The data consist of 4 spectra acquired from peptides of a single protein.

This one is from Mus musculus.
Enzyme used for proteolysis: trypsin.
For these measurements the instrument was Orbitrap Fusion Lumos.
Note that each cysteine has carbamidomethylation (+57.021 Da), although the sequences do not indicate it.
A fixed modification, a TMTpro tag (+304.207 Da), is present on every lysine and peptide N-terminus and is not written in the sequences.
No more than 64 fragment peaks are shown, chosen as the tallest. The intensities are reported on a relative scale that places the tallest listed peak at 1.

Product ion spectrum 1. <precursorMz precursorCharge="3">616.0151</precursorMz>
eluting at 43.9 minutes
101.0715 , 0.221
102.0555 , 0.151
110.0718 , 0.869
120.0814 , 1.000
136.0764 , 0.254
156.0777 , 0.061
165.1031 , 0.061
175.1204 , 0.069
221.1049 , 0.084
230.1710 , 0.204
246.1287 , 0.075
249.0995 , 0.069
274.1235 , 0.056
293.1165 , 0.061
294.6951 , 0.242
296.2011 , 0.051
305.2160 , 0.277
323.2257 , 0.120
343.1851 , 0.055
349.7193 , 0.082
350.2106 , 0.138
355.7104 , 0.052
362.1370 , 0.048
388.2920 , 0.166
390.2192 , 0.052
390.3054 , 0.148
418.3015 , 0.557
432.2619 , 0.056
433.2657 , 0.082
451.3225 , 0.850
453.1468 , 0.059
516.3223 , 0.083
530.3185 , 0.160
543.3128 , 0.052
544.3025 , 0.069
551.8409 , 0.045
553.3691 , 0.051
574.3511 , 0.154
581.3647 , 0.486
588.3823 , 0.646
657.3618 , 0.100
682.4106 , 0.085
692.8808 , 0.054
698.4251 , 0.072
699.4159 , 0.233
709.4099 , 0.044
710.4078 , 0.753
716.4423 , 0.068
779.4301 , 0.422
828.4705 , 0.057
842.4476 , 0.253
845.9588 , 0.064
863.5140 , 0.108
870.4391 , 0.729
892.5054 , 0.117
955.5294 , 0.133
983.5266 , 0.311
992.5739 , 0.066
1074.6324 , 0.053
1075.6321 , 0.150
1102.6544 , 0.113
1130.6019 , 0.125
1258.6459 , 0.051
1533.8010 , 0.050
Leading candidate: LYECLFQHK
Estimated confidence: 99%
Could also be: none found
Ions assigned:
451.3225 → y1+
588.3823 → y2+
294.6951 → y2++
716.4423 → y3+
863.5140 → y4+
432.2619 → y4++
418.3015 → b1+
581.3647 → b2+
710.4078 → b3+
870.4391 → b4+
983.5266 → b5+
1130.6019 → b6+
1258.6459 → b7+
699.4159 → y3-NH3+
350.2106 → y3-NH3++
390.3054 → a1+
553.3691 → a2+
682.4106 → a3+
842.4476 → a4+
955.5294 → a5+
246.1287 → int(CL-CO)
274.1235 → int(CL)
293.1165 → int(YE)
453.1468 → int(YEC)
101.0715 → Q immonium
102.0555 → E immonium
110.0718 → H immonium
120.0814 → F immonium
136.0764 → Y immonium
305.2160 → cleaved tag

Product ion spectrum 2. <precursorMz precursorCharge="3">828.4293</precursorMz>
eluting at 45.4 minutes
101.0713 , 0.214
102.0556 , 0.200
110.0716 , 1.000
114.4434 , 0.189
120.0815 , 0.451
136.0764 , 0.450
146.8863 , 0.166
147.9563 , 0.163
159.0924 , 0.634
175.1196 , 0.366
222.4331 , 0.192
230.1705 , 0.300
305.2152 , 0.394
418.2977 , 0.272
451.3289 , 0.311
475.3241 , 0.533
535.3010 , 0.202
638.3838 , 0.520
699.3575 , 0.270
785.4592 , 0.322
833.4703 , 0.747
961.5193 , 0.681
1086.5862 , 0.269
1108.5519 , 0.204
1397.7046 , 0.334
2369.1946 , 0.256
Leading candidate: LGYFSVDPDSHQGQIVFNR
Estimated confidence: 99%
Could also be: none found
Ions assigned:
175.1196 → y1+
535.3010 → y4+
833.4703 → y7+
961.5193 → y8+
1397.7046 → y12+
699.3575 → y12++
418.2977 → b1+
475.3241 → b2+
638.3838 → b3+
785.4592 → b4+
1086.5862 → b7+
101.0713 → Q immonium
110.0716 → H immonium
120.0815 → F immonium
136.0764 → Y immonium
305.2152 → cleaved tag

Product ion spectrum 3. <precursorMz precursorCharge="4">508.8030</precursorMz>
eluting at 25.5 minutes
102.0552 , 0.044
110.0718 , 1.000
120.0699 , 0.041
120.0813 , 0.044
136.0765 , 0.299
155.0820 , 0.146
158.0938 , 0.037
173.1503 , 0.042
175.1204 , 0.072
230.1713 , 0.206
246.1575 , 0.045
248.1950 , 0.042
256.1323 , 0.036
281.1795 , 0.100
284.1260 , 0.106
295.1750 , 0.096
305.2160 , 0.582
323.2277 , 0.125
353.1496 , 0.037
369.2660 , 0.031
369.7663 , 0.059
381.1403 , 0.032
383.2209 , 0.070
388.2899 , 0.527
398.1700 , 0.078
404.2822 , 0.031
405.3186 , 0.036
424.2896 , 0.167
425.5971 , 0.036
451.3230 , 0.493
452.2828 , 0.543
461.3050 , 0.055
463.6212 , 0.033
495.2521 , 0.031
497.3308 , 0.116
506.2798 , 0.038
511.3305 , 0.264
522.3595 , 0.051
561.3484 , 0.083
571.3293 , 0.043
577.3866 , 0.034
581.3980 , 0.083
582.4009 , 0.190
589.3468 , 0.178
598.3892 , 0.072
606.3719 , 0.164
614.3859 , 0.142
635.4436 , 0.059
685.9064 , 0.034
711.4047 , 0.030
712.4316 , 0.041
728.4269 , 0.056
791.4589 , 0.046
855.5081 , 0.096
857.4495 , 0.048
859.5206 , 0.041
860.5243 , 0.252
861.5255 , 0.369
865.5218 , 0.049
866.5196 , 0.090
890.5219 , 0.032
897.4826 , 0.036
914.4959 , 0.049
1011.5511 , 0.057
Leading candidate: FHKPGENYK
Estimated confidence: 99%
Could also be: none found
Ions assigned:
451.3230 → y1+
614.3859 → y2+
728.4269 → y3+
914.4959 → y5+
1011.5511 → y6+
506.2798 → y6++
452.2828 → b1+
589.3468 → b2+
295.1750 → b2++
511.3305 → b3++
711.4047 → y3-NH3+
897.4826 → y5-NH3+
571.3293 → b2-H2O+
424.2896 → a1+
561.3484 → a2+
155.0820 → int(PG)
284.1260 → int(PGE)
398.1700 → int(PGEN)
102.0552 → E immonium
110.0718 → H immonium
120.0813 → F immonium
136.0765 → Y immonium
305.2160 → cleaved tag

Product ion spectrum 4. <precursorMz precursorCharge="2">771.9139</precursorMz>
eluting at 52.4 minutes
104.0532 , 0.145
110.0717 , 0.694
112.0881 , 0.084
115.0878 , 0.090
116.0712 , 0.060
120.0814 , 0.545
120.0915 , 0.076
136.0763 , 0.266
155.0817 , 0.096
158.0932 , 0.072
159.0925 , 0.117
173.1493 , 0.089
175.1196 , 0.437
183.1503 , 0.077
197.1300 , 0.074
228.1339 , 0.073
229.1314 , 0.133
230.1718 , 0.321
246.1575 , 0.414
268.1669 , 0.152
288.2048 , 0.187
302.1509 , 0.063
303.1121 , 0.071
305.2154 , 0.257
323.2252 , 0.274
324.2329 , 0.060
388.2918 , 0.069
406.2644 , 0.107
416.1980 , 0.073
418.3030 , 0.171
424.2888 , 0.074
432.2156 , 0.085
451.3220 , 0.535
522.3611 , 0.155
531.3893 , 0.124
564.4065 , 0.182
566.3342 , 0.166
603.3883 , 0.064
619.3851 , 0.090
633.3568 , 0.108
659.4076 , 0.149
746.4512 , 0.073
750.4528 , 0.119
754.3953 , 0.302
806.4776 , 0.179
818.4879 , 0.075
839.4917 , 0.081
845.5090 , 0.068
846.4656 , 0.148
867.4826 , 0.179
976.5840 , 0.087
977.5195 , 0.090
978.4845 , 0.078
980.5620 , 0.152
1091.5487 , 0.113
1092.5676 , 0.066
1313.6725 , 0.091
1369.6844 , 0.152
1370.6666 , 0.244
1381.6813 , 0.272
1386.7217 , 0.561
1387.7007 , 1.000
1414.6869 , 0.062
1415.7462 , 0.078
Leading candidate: FNMGLLMGEAR
Estimated confidence: 99%
Could also be: none found
Ions assigned:
175.1196 → y1+
246.1575 → y2+
432.2156 → y4+
846.4656 → y8+
977.5195 → y9+
1091.5487 → y10+
566.3342 → b2+
754.3953 → b4+
867.4826 → b5+
980.5620 → b6+
158.0932 → y1-NH3+
229.1314 → y2-NH3+
424.2888 → a1+
416.1980 → int(NMGL)
104.0532 → M immonium
112.0881 → R-NH3 immonium
120.0814 → F immonium
305.2154 → cleaved tag

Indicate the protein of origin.
Glutamine--tRNA ligase (Qars1, Q8BML9).

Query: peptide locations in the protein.
FNMGLLMGEAR (144-154), FHKPGENYK (231-239), LYECLFQHK (691-699), LGYFSVDPDSHQGQIVFNR (746-764).

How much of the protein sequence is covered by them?
Residues covered: 48; residues in the protein: 775; coverage: 6%.